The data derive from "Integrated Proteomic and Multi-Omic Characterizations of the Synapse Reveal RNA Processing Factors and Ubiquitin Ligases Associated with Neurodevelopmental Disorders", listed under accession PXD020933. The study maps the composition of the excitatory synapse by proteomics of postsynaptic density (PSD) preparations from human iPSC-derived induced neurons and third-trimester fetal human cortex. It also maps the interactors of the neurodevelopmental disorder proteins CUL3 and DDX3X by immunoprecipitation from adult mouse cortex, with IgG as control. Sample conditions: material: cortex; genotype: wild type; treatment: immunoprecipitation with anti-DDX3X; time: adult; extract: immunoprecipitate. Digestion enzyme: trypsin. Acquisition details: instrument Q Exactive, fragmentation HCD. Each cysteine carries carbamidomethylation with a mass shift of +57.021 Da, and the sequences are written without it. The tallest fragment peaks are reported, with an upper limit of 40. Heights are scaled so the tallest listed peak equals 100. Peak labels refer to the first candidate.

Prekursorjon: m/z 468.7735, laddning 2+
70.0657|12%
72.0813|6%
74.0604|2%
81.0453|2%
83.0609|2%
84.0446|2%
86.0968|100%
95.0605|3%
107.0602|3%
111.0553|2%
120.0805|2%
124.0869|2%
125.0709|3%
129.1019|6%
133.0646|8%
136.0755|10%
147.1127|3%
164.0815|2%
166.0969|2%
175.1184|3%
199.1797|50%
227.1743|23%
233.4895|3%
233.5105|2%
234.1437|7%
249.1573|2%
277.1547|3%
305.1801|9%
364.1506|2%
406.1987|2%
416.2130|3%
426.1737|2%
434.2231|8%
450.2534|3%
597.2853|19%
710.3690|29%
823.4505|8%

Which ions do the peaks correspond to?
147.1127: y1 +K
234.1437: y2 +S
434.2231: y4 +AQ(+0.98)
710.3690: y6 +YI
823.4505: y7 +I
227.1743: b2 +LI
129.1019: y1-H2O
416.2130: y4-H2O
199.1797: a2
249.1573: IY-CO internal
277.1547: IY internal
86.0968: L/I immonium
136.0755: Y immonium

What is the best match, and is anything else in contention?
{"LIYIAQ(+0.98)SK": "good"}

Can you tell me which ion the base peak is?
The ion at m/z 86.0968 is L/I immonium, corresponding to the immonium ion of leucine or isoleucine.